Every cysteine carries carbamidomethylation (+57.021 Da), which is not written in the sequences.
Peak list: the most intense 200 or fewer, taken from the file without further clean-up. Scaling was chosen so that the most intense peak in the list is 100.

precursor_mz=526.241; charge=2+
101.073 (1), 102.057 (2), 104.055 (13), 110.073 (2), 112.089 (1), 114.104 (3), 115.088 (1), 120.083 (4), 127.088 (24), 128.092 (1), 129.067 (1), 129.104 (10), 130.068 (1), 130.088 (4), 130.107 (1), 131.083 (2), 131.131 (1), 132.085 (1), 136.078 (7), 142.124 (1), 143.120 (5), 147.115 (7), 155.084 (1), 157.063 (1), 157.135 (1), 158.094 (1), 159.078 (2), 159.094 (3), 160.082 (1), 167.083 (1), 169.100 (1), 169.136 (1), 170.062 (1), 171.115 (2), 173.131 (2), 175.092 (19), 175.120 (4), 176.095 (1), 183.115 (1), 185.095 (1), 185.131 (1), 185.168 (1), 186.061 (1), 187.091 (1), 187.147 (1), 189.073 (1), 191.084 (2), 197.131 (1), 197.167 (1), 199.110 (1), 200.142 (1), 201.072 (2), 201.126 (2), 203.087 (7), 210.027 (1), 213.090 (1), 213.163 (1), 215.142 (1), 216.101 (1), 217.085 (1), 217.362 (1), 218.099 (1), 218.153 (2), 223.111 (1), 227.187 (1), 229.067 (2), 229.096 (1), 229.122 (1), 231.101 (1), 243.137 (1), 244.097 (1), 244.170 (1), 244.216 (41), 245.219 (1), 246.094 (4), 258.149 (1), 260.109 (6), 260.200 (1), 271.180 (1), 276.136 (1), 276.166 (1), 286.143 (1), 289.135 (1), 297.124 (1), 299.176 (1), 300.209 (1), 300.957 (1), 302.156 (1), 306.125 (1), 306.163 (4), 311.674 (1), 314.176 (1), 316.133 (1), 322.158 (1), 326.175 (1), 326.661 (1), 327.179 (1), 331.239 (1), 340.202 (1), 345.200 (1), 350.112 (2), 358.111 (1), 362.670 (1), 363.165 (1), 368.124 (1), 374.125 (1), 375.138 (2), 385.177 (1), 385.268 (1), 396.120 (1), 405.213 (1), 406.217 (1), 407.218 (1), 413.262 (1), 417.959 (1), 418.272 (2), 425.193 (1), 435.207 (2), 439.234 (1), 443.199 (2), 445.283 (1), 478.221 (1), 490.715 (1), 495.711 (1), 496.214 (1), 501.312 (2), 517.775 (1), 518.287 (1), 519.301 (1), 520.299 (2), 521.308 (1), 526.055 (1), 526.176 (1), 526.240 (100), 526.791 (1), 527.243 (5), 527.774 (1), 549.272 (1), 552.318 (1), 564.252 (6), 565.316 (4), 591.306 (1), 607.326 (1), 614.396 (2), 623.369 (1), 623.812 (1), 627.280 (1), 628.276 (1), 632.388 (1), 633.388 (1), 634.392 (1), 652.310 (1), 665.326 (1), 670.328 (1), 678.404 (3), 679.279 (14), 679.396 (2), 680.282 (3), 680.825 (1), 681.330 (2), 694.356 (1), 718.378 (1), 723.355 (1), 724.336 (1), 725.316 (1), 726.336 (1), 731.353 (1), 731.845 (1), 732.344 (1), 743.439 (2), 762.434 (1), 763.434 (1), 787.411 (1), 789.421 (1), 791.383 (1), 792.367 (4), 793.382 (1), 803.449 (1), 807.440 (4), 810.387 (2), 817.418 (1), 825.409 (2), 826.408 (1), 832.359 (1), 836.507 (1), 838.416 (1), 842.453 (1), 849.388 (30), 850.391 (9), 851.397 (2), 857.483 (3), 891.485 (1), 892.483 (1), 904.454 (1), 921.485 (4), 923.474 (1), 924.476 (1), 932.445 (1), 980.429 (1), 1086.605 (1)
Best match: AMGIDEEMR
Confidence: confident
PTMs: none; Formula: C41H70N12O16S2; Monoisotopic mass: 1050.4474 Da; Intensity explained: 45%; Bonds covered: 8 of 8; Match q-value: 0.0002; Protein's organism: Carnobacterium divergens; Observed mass: 1050.467 Da; Residues whose order the peaks leave open: none
Assignments:
immonium E 102.057
immonium M 104.055
immonium R-NH3 112.089
y1-NH3 158.094
a2 175.092
y1 175.120
a2 iso1 176.095
b2 203.087
b3 260.109
internal-GID 286.143
y2-NH3 289.135
internal-MGI 302.156
y2 306.163
internal-DEE 374.125
y7²⁺ 425.193
y3 435.207
y8²⁺ 490.715
precursor²⁺ 526.240
y4 564.252
y5 679.279
y5 iso1 680.282
y6 792.367
y7-NH3 832.359
y7 849.388
y7 iso1 850.391
y7 iso2 851.397
y8 980.429
Likely also present: MNEIM[Oxidation]SLAK (2+), giving y1 147.115, y2 218.153, b2 246.094, y3 331.239, b3 375.138, y4 418.272, y7 807.440, y8 921.485

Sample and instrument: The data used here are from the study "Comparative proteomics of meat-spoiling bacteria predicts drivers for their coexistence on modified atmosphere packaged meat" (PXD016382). Experimental condition: material: bacterial cells; medium: meat simulation medium; time: exponential growth phase. Proteins were subjected to digestion with trypsin. Precursors were fragmented using HCD; instrument: Q Exactive HF-X.